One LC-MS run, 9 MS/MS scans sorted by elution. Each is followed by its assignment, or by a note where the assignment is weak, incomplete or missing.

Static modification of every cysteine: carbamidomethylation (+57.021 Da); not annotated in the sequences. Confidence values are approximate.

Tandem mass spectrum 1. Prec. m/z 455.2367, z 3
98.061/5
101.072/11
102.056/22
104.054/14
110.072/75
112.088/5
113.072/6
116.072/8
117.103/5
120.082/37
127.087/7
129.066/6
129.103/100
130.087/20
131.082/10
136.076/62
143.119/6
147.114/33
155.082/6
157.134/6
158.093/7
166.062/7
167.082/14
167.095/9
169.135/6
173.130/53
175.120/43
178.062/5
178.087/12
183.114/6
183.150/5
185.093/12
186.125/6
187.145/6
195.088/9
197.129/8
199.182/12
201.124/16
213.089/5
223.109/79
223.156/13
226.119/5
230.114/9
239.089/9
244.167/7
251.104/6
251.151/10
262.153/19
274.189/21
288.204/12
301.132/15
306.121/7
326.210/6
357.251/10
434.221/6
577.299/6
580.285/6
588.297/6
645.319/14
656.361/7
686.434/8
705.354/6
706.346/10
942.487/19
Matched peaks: 175.120: y(1) +R, 434.221: y(3) +MQ, 588.297: y(5) +GP, 645.319: y(6) +G, 942.487: y(9) +PSL, 158.093: y(1)-NH3, 101.072: imm(Q), 104.054: imm(M), 110.072: imm(H), 112.088: imm(R-NH3)
Top candidate: VQGHPSLGGPMQR
Probability: 90%
Modified residues: none | Elemental formula: C57H94N20O17S | Mass error: +4.1 ppm | Backbone bonds with an ion: 5 of 12 | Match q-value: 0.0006 | Species: Mus musculus

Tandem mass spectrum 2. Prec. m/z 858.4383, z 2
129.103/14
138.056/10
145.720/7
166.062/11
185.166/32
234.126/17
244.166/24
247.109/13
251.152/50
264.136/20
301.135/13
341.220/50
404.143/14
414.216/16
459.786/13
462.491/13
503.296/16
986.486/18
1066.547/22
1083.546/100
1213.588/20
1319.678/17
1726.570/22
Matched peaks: 503.296: y(4), 986.486: y(8), 1083.546: y(9) +P, 341.220: b(3) +LVQ, 1213.588: b(10), 185.166: a(2)
Top candidate: LVQYEPPQEEKRAE
Probability: 90%
Modified residues: none | Elemental formula: C75H118N20O26 | Mass error: +5.5 ppm | Backbone bonds with an ion: 4 of 13 | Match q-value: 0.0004 | Species: Mus musculus

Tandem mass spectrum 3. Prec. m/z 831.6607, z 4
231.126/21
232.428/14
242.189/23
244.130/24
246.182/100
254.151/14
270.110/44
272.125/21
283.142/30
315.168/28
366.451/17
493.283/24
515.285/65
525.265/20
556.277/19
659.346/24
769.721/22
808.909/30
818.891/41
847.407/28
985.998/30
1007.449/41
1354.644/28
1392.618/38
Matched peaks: 246.182: y(2) +VK, 515.285: y(5) +PGD, 1007.449: y(10), 1354.644: y(13) +PLH, 818.891: y(16)++ +PGQ, 244.130: b(3) +ATA, 315.168: b(4) +A, 808.909: b(15)++, 525.265: b(6)-H2O, 242.189: internal-LK, 270.110: internal-PGD, 272.125: internal-AAE, 283.142: internal-PGQ
Top candidate: ATAAEVLKHQEETAHAPGQPLHCSTGSPGDVK
Probability: 90%
Modified residues: only the fixed ones | Elemental formula: C140H223N43O49S | Mass error: +4.1 ppm | Backbone bonds with an ion: 8 of 31 | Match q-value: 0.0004

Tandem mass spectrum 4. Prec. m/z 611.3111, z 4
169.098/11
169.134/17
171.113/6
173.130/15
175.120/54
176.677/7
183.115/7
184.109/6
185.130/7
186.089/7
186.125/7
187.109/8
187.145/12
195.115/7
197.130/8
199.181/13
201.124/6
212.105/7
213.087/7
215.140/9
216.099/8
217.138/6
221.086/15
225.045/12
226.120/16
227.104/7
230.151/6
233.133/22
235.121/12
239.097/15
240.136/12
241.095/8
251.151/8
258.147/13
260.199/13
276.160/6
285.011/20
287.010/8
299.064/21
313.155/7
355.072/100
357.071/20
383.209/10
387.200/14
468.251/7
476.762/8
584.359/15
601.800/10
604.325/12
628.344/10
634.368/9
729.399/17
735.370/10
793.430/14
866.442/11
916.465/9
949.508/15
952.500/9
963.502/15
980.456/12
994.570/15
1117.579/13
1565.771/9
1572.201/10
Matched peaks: 175.120: y(1) +R, 387.200: y(3) +PD, 628.344: y(5) +LQ, 729.399: y(6) +T, 963.502: y(8) +PH, 1117.579: y(10) +GP, 735.370: y(13)++ +NTH, 197.130: b(2)-CH4SO, 233.133: a(2)
Top candidate: M(ox)IDLHPHLNTHGPPHTLQPDR
Probability: 85%
Could also be: other (15%)
Modified residues: oxidation on M1 | Elemental formula: C106H164N34O31S | Mass error: +5.3 ppm | Backbone bonds with an ion: 7 of 20 | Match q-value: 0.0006

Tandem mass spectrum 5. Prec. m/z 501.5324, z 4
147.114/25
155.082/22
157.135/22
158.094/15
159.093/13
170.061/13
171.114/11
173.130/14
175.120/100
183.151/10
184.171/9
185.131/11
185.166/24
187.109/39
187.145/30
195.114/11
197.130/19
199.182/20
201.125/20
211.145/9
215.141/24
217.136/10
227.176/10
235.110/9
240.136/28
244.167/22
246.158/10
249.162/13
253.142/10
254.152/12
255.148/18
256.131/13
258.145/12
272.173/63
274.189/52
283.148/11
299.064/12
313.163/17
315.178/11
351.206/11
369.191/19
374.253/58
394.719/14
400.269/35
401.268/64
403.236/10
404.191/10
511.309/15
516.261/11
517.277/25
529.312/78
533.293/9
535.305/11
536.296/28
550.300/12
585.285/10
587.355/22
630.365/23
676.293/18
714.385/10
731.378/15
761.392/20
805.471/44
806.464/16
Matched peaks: 175.120: y(1) +R, 272.173: y(2) +P, 400.269: y(3) +K, 529.312: y(4) +E, 805.471: y(6) +YI, 403.236: y(6)++, 731.378: b(6), 550.300: b(10)++, 158.094: y(1)-NH3, 255.148: y(2)-NH3, 511.309: y(4)-H2O, 394.719: y(6)-NH3++, 256.131: internal-PGT
Top candidate: (pyro)-QSFKKEPGTLVYIEKPR
Probability: 90%
Modified residues: cyclisation to pyroglutamate on the N-terminus | Elemental formula: C93H147N23O26 | Mass error: +5.8 ppm | Backbone bonds with an ion: 7 of 16 | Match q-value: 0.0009

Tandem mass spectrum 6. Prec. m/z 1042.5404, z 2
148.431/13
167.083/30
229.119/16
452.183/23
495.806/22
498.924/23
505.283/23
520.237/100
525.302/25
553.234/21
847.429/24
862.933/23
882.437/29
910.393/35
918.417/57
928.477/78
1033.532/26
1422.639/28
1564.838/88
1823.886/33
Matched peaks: 520.237: y(4), 928.477: y(16)++, 229.119: b(2) +VE, 1564.838: b(14), 1033.532: p-H2O++, 525.302: internal-PSVLQ
Top candidate: VEPSVLQVNRDVLDEESR
Probability: 60%
Could also be: other (40%)

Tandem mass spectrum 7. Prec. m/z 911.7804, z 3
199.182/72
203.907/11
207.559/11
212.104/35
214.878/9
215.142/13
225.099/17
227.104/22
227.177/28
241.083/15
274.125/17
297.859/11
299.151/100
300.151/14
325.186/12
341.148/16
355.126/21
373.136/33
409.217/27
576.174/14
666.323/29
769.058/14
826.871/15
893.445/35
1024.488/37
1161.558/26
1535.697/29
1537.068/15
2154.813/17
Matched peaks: 409.217: y(3) +AYR, 666.323: y(5) +QE, 893.445: y(7) +NI, 1024.488: y(8) +M, 1161.558: y(9) +H, 1535.697: y(12) +NEM, 227.177: b(2) +II, 199.182: a(2), 325.186: internal-PNL, 355.126: internal-EEN-H2O, 373.136: internal-EEN
Top candidate: IIEENFPNLKNEMHMNIQEAYR
Probability: 90%
Modified residues: none | Elemental formula: C119H185N33O37S2 | Mass error: +5.2 ppm | Backbone bonds with an ion: 7 of 21 | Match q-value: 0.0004

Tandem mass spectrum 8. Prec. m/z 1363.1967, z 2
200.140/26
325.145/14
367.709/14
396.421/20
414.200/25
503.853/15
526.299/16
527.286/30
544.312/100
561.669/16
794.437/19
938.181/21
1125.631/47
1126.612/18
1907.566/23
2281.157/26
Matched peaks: 544.312: y(5), 1125.631: y(10), 414.200: b(4), 527.286: b(5) +L, 526.299: y(5)-H2O, 200.140: a(2)
Top candidate: NIADLMTQAGVEELDPENKIPTAQK
Probability: 60%
Could also be: other (40%)

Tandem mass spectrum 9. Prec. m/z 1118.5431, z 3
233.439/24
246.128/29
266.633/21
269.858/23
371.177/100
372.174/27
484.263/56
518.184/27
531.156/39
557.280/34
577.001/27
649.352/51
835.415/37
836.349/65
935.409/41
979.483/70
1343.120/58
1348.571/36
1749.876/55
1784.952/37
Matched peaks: 649.352: y(6), 835.415: y(7) +W, 979.483: y(9) +SG, 1749.876: y(17), 557.280: b(5), 371.177: internal-PIC
Top candidate: VSPICLPGTSSEYNVSPGDMGLISGWGSTEKK
Probability: 60%
Could also be: other (40%)

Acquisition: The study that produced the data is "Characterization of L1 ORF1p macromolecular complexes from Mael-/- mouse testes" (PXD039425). Sample organism: Mus musculus. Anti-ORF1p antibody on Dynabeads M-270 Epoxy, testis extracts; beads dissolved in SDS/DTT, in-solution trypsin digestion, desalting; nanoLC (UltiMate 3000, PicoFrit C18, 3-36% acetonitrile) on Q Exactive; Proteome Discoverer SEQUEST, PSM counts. Enzymatic digestion was performed using trypsin. How were the spectra acquired? On Q Exactive, using HCD.